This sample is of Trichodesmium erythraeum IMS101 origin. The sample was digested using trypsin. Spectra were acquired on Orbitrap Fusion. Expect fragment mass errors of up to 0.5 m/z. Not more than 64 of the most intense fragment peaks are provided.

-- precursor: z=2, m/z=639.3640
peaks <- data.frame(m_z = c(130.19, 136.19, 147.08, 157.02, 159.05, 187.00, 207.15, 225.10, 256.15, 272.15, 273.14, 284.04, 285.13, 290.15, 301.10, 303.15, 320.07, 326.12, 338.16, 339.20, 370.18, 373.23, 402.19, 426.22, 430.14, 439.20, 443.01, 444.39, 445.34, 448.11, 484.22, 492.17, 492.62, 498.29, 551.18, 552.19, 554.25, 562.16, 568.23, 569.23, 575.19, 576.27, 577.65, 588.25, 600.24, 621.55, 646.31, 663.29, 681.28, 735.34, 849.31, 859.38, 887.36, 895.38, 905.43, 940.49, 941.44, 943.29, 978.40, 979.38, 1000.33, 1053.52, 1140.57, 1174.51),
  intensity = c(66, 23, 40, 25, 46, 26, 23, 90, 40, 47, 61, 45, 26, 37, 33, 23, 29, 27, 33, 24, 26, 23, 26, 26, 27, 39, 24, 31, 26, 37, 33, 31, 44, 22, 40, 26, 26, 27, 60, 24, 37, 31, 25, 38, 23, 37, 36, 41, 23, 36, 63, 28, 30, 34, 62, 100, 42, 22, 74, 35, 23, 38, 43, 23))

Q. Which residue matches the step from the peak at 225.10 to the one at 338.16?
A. A difference of 113.06 is observed; it matches leucine or isoleucine (L/I), residue mass 113.08.

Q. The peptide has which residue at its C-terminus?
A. Lysine (K)

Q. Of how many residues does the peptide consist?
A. 11 amino acid residues.

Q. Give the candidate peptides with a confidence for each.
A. HSIPNNIEIIK
Chance of being right: 0.99

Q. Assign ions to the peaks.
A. 147.08: y1 | 207.15: b2-H2O | 225.10: b2 | 320.07: b3-H2O | 338.16: b3 | 373.23: y3 | 663.29: b6 | 887.36: b8-H2O | 905.43: b8 | 940.49: y8 | 941.44: y8 M+1 | 1053.52: y9 | 1140.57: y10

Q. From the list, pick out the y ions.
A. y1, y3, y8, y9 and y10.

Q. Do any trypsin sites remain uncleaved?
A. No.